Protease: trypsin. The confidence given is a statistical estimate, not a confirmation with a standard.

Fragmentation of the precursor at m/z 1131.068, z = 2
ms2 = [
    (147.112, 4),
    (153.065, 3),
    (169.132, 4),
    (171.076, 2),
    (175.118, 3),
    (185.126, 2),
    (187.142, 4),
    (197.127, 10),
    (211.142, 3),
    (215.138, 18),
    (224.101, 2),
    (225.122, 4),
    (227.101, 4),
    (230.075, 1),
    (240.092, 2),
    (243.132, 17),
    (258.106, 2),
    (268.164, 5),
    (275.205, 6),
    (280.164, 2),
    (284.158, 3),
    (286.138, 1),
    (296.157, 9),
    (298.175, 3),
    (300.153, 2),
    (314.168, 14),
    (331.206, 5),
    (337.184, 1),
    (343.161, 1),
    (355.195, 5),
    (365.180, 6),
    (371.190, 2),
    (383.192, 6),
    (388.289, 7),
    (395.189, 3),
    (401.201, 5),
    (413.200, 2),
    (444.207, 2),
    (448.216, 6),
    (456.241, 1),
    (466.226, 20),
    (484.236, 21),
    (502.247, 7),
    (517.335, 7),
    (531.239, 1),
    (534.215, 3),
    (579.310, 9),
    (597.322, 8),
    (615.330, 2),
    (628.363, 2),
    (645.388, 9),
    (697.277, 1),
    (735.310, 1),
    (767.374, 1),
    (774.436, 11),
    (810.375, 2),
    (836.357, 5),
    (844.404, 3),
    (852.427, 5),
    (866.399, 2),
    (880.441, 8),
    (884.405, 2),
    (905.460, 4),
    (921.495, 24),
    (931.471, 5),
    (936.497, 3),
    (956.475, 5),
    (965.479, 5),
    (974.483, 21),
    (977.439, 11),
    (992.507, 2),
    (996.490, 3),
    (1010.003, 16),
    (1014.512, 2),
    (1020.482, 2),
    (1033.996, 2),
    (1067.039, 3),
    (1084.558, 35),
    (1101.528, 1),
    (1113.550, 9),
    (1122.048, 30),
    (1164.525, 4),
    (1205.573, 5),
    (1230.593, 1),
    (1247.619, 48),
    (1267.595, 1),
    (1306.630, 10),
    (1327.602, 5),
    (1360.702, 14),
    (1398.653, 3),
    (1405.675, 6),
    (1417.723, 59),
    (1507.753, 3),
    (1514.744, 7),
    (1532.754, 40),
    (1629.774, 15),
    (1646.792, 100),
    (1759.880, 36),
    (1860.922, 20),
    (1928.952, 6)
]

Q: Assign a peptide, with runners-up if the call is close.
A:
1) ELASTINDGLYYFEQELKK - very high

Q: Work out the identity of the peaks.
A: 147.112 [y1]; 185.126 [internal LA]; 215.138 [a2]; 225.122 [b2-H2O]; 230.075 [internal ND]; 243.132 [b2]; 258.106 [internal EQ]; 275.205 [y2]; 286.138 [internal DGL]; 296.157 [b3-H2O]; 314.168 [b3]; 343.161 [internal IND]; 371.190 [internal QEL]; 383.192 [b4-H2O]; 388.289 [y3]; 401.201 [b4]; 444.207 [internal TIND]; 484.236 [b5-H2O]; 502.247 [b5]; 517.335 [y4]; 534.215 [internal FEQE]; 597.322 [b6-H2O]; 615.330 [b6]; 628.363 [y5-NH3]; 645.388 [y5]; 774.436 [y6]; 844.404 [b8]; 880.441 [y14(2+)]; 921.495 [y7]; 965.479 [y16-H2O(2+)]; 974.483 [y16(2+)]; 996.490 [b10-H2O]; 1010.003 [y17(2+)]; 1014.512 [b10]; 1084.558 [y8]; 1122.048 [precursor-H2O(2+)]; 1230.593 [y9-NH3]; 1247.619 [y9]; 1360.702 [y10]; 1417.723 [y11]; 1514.744 [y12-H2O]; 1532.754 [y12]; 1629.774 [y13-NH3]; 1646.792 [y13]; 1759.880 [y14]; 1860.922 [y15]

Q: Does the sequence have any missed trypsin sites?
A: n = 1; after K18.

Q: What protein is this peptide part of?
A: La-related protein 1A (LARP1A, Q940X9), residues 509 to 527; number of other genes with the same peptide: 4.

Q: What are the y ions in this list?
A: y1, y2, y3, y4, y5, y6, y7, y8, y9, y10, y11, y12, y13, y14, y15, y16 and y17.